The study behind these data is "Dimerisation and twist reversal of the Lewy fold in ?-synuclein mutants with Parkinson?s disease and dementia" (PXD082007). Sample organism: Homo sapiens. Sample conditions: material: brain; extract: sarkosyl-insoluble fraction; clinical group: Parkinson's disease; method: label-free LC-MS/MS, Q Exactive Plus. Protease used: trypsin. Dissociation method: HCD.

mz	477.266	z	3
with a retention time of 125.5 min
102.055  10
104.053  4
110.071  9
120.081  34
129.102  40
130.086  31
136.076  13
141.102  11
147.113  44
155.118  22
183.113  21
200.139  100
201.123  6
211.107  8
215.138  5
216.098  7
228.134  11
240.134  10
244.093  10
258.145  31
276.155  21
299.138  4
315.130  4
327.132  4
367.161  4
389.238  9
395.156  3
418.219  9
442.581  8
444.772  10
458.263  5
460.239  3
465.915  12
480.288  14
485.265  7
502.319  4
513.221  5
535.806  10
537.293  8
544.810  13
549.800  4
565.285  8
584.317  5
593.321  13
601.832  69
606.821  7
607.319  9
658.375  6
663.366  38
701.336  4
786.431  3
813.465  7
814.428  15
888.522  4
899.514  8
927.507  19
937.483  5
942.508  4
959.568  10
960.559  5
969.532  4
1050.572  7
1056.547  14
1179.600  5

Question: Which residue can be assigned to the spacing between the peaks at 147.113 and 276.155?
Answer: Delta = 129.042; match: glutamate (E) (residue mass 129.043).

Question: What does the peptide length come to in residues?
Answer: Its length is 12 residues.

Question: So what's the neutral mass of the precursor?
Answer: First m/z − 1.00728, then × 3: 1428.776 Da.

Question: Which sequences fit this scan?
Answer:
#1 NINEAMRVLIEK 99%

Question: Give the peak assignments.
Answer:
| m/z | ion |
|---|---|
| 147.113 | y1 |
| 276.155 | y2 |
| 389.238 | y3 |
| 502.319 | y4 |
| 444.772 | y7 2+ |
| 959.568 | y8 |
| 480.288 | y8 2+ |
| 544.810 | y9 2+ |
| 601.832 | y10 2+ |
| 658.375 | y11 2+ |
| 228.134 | b2 |
| 129.102 | y1-H2O |
| 130.086 | y1-NH3 |
| 258.145 | y2-H2O |
| 535.806 | y9-H2O 2+ |
| 593.321 | y10-NH3 2+ |
| 211.107 | b2-NH3 |
| 200.139 | a2 |
| 216.098 | int. NE-CO |
| 244.093 | int. NE |
| 315.130 | int. NEA |
| 102.055 | imm E |
| 104.053 | imm M |

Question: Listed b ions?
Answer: b2.

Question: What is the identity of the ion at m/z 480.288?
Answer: The ion at m/z 480.288 is y8 2+, corresponding to the last 8 residues (AMRVLIEK), charge 2+.

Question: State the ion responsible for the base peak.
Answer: m/z 200.139 corresponds to a2, i.e. the first 2 residues (NI), charge 1+, minus CO.